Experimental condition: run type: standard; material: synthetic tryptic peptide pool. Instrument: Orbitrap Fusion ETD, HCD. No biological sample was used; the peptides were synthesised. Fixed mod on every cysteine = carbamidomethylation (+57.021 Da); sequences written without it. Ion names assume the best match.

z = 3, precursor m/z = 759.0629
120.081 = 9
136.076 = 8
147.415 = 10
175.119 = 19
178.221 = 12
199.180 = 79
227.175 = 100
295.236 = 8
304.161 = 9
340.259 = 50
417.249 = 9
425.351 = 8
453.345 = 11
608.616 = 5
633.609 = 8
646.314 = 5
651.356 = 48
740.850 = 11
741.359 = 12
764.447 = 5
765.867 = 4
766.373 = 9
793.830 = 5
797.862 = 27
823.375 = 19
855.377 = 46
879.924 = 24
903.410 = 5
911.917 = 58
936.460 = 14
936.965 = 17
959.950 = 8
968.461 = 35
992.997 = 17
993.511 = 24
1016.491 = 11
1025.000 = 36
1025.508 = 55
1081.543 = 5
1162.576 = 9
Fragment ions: 175.119 y1, 304.161 y2, 417.249 y3, 651.356 y5, 764.447 y6, 1162.576 y9, 797.862 y13 2+, 855.377 y14 2+, 911.917 y15 2+, 968.461 y16 2+, 1025.000 y17 2+, 1081.543 y18 2+, 227.175 b2, 340.259 b3, 453.345 b4, 765.867 y13-CH4SO 2+, 823.375 y14-CH4SO 2+, 879.924 y15-CH4SO 2+, 903.410 y15-NH3 2+, 936.460 y16-CH4SO 2+, 959.950 y16-NH3 2+, 992.997 y17-CH4SO 2+, 1016.491 y17-NH3 2+, 199.180 a2, 425.351 a4, 936.965 y16-CH4SO 2+ iso1, 993.511 y17-CH4SO 2+ iso1, 1025.508 y17 2+ iso1
Assignment: ILLLIDNCSAHNM[Oxidation]LPHLER
Certainty: very strong, 99%
Calculated monoisotopic mass: 2274.1613 Da | Mass error: +2.4 ppm | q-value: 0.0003 | Order taken from the database: N7-A10, H11-M13, P15-H16